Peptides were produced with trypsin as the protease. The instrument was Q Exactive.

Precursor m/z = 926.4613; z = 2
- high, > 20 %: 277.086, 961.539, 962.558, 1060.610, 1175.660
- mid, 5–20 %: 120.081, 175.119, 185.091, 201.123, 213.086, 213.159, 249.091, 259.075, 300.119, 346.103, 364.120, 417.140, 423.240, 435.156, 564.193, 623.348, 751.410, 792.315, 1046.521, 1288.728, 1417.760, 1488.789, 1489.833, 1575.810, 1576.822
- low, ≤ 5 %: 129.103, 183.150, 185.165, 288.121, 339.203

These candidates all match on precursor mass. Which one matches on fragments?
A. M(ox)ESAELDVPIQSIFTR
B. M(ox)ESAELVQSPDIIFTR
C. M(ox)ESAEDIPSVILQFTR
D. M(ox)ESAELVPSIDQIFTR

The peptide is M(ox)ESAELDVPIQSIFTR (A). In terms of matched b and y ions, the counts are 16 for A, 11 for B, 12 for C and 11 for D.

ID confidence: very strong
Ions assigned:
961.539 y8
277.086 b2
1175.660 y10
1060.610 y9
1288.728 y11
364.120 b3
249.091 a2
259.075 b2-H2O
564.193 b5
1417.760 y12
175.119 y1
120.081 immonium F
417.140 b4-H2O
346.103 b3-H2O
623.348 y5
1576.822 y14+i
435.156 b4
792.315 b7
423.240 y3
1575.810 y14
1488.789 y13
213.086 b2-CH4SO
751.410 y6
201.123 int(SI)
300.119 b3-CH4SO
288.121 int(ESA)
339.203 int(PIQ)